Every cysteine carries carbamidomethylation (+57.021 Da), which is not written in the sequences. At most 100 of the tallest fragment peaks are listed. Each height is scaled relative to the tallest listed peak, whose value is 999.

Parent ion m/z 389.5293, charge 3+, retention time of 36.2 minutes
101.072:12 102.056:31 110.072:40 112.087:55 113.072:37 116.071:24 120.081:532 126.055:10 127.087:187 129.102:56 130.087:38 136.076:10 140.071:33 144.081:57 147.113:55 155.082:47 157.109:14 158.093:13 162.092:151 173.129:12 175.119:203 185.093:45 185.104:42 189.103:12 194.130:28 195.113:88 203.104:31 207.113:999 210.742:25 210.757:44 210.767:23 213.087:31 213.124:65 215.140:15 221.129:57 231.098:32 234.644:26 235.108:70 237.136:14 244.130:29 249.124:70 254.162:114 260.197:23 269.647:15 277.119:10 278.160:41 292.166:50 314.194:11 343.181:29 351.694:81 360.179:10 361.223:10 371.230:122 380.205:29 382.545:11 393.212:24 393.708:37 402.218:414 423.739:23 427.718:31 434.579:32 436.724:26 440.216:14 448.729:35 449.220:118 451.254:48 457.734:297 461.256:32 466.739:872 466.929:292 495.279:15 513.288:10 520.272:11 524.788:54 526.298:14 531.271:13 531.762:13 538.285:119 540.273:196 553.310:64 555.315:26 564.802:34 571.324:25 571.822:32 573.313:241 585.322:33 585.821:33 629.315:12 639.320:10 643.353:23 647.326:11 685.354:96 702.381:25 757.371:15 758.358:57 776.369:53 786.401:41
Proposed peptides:
- SFETFSHRR: 99%
Formula: C51H75N17O15 | Calculated mass: 1165.5629 Da | Error: +2.8 ppm | Cleavages seen: 7 of 8 | Order not fixed by the main ion series: H7-R8
Peak assignments: 207.113: a2 | 466.739: y7++ | 120.081: Imm-F | 402.218: y6++ | 457.734: y7-H2O++ | 175.119: y1 | 540.273: y8++ | 538.285: y4-NH3 | 685.354: y5-NH3 | 351.694: y5++ | 235.108: b2 | 249.124: int. TF | 221.129: int. TF-CO | 112.087: Imm-R-NH3 | 451.254: y3-NH3 | 278.160: y4++ | 786.401: y6-NH3 | 110.072: Imm-H | 393.708: y6-NH3++ | 231.098: int. ET | 213.087: int. ET-H2O | 203.104: int. ET-CO | 102.056: Imm-E | 343.181: y5-NH3++ | 555.315: y4 | 234.644: y3++ | 702.381: y5 | 393.212: y6-H2O++ | 269.647: y4-NH3++ | 157.109: y1-H2O | 531.271: y8-H2O++ | 158.093: y1-NH3 | 531.762: y8-NH3++ | 314.194: y2-NH3 | 277.119: int. FE

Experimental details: The specimen is from Homo sapiens. Digested with trypsin. The data were collected using HCD fragmentation.